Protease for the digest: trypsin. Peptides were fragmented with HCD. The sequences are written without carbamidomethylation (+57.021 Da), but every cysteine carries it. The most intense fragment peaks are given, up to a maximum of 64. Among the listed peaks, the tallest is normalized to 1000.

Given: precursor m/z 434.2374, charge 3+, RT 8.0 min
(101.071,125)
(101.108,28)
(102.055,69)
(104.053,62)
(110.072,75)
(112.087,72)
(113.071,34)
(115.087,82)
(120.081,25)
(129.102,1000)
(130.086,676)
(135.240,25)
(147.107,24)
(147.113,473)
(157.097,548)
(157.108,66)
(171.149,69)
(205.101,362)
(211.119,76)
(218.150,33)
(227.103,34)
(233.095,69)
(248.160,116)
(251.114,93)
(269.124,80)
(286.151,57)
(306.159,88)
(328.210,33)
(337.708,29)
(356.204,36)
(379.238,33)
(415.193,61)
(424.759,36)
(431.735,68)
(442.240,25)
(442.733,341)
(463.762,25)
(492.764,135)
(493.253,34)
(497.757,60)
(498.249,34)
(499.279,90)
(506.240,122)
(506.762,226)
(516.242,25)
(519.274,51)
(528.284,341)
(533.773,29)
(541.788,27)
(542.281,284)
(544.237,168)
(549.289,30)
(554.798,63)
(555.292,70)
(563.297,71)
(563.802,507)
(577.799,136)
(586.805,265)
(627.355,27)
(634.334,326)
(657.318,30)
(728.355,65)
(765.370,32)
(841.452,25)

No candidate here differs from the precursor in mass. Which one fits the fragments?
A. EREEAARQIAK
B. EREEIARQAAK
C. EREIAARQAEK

EREEIARQAAK, labeled B.

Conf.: 98%
Ion assignments: imm Q (101.071) | imm K (101.108) | a1 (102.055) | imm R-NH3 (112.087) | y1-H2O (129.102) | y1-NH3 (130.086) | y1 (147.113) | y2 (218.150) | b2-NH3 (269.124) | b2 (286.151) | int(ARQ) (356.204) | y7++ (379.238) | b3 (415.193) | b7++ (442.733) | b8-H2O++ (497.757) | b8-NH3++ (498.249) | y9-H2O++ (499.279) | b8++ (506.762) | a4 (516.242) | b9++ (542.281) | b4 (544.237) | b10++ (577.799) | y6-NH3 (627.355) | b5 (657.318) | b6 (728.355)